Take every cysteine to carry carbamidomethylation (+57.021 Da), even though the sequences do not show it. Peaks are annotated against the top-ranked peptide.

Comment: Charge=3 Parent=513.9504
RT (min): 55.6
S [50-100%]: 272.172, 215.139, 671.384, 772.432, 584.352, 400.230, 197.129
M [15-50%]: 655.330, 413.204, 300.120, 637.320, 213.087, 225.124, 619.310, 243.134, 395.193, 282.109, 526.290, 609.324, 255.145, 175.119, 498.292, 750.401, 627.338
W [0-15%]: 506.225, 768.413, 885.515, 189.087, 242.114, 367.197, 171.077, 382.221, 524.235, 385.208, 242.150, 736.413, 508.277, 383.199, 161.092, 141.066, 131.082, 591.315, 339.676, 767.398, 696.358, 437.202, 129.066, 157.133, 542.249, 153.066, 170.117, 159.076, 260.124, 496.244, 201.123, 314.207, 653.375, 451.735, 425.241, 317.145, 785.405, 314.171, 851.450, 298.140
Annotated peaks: int SA-CO 131.082; int SA-H2O 141.066; int SA 159.076; int TS-CO 161.092; int TS-H2O 171.077; y1 175.119; int TS 189.087; int SL 201.123; int PD 213.087; a2 215.139; b2-H2O 225.124; int TSA-H2O 242.114; int LQ 242.150; b2 243.134; y2-NH3 255.145; int TSA 260.124; y2 272.172; int PDS-H2O 282.109; int PDS 300.120; int SLI 314.207; y3-H2O 382.221; y3 400.230; int LPDS 413.204; b4-H2O 437.202; p-NH3³⁺ 508.277; b5-H2O 524.235; int PDSLI 526.290; b5 542.249; y5 584.352; a6 627.338; b6-H2O 637.320; y6-H2O 653.375; b6 655.330; y6 671.384; b7-H2O 750.401; b7 768.413; y7 772.432; b8-H2O 851.450; y8 885.515
Assignment: ELPDSLITSALQPR [very strong, 99%]
Elemental formula: C67H114N18O23
Precursor mass error: -0.7 ppm
Intensity explained: 78%
From protein: Protein FAM13A (FAM13A, O94988)
Protein positions: 123-136
Measured neutral mass: 1538.829 Da
Order taken from the database: E1-L2, P3-S5, A10-L11

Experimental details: Source species: Homo sapiens. Digestion was done with trypsin. The method of fragmentation was HCD.